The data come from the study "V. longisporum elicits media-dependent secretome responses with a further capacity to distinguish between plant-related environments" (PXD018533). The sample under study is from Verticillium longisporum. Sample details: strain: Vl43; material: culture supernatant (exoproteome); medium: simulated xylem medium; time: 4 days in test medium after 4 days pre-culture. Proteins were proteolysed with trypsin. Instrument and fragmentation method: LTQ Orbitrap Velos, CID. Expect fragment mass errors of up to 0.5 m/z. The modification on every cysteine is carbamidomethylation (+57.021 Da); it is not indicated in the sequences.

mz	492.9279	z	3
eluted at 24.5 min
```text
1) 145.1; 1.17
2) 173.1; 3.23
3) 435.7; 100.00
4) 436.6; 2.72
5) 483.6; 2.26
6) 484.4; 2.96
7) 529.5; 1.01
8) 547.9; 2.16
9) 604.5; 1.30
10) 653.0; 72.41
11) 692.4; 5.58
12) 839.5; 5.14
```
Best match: TAPISVRPYQ[Deamidated]SEK
Est. probability: 75%
Competing matches: something unlisted (prob. 25%)
Measured neutral mass: 1475.762 Da
Assigned peaks:
```text
1) 145.1; 1.17 a(2)
2) 173.1; 3.23 b(2)
3) 435.7; 100.00 y(11)+++
4) 436.6; 2.72 n/a
5) 483.6; 2.26 n/a
6) 484.4; 2.96 b(9)-H2O++
7) 529.5; 1.01 n/a
8) 547.9; 2.16 y(9)++
9) 604.5; 1.30 n/a
10) 653.0; 72.41 y(11)++
11) 692.4; 5.58 n/a
12) 839.5; 5.14 n/a
```